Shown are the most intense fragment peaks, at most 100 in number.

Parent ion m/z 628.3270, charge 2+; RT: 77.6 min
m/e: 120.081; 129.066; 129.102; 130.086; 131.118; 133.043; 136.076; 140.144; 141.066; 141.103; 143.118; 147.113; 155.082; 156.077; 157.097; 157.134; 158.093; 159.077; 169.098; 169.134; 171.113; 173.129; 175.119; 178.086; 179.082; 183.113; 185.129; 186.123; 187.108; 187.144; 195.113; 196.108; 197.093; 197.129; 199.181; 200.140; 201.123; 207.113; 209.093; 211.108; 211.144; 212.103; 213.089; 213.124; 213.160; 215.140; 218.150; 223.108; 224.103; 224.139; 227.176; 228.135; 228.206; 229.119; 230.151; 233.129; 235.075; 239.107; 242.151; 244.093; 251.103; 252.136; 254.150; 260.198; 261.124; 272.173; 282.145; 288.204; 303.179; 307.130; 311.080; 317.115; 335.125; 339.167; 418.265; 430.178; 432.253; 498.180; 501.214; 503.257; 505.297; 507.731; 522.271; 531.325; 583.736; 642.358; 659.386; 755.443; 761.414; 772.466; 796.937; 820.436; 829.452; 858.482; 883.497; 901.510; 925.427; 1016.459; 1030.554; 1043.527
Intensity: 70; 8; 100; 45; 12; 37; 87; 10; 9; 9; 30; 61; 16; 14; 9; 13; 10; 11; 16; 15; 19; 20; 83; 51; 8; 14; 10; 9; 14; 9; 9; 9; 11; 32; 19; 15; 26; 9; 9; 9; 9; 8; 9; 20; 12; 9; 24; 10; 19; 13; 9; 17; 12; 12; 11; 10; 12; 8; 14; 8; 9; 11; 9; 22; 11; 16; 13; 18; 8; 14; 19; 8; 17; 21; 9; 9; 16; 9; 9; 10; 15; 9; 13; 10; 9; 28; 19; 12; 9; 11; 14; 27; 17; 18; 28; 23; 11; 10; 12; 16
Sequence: [Acetyl]-GLC[Carbamidomethyl]GAIHSSIAK (85%) or anything else (15%)
Mods: acetylation on the N-terminus and carbamidomethylation on C3
Mass error: +0.3 ppm
Bond coverage: 10 of 11
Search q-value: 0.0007
Fragment assignments:
m/z 129.102: y1-H2O
m/z 147.113: y1
m/z 130.086: y1-NH3
m/z 133.043: C(cam) immonium
m/z 883.497: y9
m/z 642.358: y6
m/z 201.123: y2-NH3
m/z 218.150: y2
m/z 213.124: b2
m/z 1043.527: y10
m/z 505.297: y5
m/z 200.140: y2-H2O
m/z 522.271: y10(2+)
m/z 755.443: y7
m/z 925.427: b9
m/z 185.129: a2
m/z 430.178: b4
m/z 501.214: b5
m/z 195.113: b2-H2O
m/z 418.265: y4

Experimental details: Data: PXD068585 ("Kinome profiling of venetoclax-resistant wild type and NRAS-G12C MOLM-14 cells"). Biological source: Homo sapiens. The study asks how acute myeloid leukemia cells become resistant to venetoclax and gilteritinib, with RAS pathway stimulation as the suspected cause. Kinome profiling by multiplexed kinase inhibitor bead enrichment compared MOLM-14 cells with wild type or G12C-mutant NRAS, either treatment-naive or venetoclax resistant. Sample conditions: strain: MOLM-14; material: cells; genotype: NRAS G12C; extract: multiplexed kinase inhibitor bead enrichment. Digestion: trypsin. Note that the data were acquired on Q Exactive HF with HCD fragmentation.